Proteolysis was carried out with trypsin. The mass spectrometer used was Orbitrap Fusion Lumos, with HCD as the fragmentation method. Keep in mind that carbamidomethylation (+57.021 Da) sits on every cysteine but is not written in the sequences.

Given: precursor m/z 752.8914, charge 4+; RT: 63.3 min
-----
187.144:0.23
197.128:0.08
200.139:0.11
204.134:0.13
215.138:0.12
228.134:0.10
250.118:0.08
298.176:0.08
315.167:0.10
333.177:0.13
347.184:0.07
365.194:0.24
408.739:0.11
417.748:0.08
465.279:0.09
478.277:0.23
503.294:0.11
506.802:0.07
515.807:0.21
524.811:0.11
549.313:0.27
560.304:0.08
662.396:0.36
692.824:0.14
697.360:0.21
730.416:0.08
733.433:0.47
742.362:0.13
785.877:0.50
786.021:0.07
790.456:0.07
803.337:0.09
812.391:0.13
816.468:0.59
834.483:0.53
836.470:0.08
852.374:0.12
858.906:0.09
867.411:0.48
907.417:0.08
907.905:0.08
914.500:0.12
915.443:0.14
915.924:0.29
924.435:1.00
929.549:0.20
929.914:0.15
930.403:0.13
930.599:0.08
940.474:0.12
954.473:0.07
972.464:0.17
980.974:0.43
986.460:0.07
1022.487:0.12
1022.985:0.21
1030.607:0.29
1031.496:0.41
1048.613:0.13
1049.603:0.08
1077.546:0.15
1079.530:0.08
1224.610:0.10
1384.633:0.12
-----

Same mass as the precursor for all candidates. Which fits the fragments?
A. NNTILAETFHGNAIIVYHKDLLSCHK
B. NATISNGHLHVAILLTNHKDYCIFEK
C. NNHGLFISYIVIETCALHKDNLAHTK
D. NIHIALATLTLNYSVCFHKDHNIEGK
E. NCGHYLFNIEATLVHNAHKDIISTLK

Option D, NIHIALATLTLNYSVCFHKDHNIEGK. Looking at matched b and y ions, we get 0 for A, 0 for B, 0 for C, 26 for D and 1 for E.

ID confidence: very high
Peak annotations:
| m/z | ion |
|---|---|
| 187.144 | internal TL-CO |
| 197.128 | internal TL-H2O |
| 200.139 | a2 |
| 204.134 | y2 |
| 215.138 | internal TL |
| 228.134 | b2 |
| 315.167 | y3-H2O |
| 333.177 | y3 |
| 347.184 | b3-H2O |
| 365.194 | b3 |
| 408.739 | b8-H2O^2 |
| 417.748 | b8^2 |
| 465.279 | b9-H2O^2 |
| 478.277 | b4 |
| 515.807 | b10-H2O^2 |
| 524.811 | b10^2 |
| 549.313 | b5 |
| 560.304 | y5 |
| 662.396 | b6 |
| 692.824 | y11^2 |
| 697.360 | y6 |
| 733.433 | b7 |
| 742.362 | y12^2 |
| 785.877 | y13^2 |
| 812.391 | y7 |
| 816.468 | b8-H2O |
| 834.483 | b8 |
| 858.906 | y14-NH3^2 |
| 867.411 | y14^2 |
| 915.924 | y15-NH3^2 |
| 924.435 | y15^2 |
| 929.549 | b9-H2O |
| 940.474 | y8 |
| 972.464 | y16-NH3^2 |
| 980.974 | y16^2 |
| 1022.487 | y17-H2O^2 |
| 1022.985 | y17-NH3^2 |
| 1030.607 | b10-H2O |
| 1031.496 | y17^2 |
| 1048.613 | b10 |
| 1077.546 | y9 |
| 1079.530 | y18-NH3^2 |
| 1224.610 | y10 |
| 1384.633 | y11 |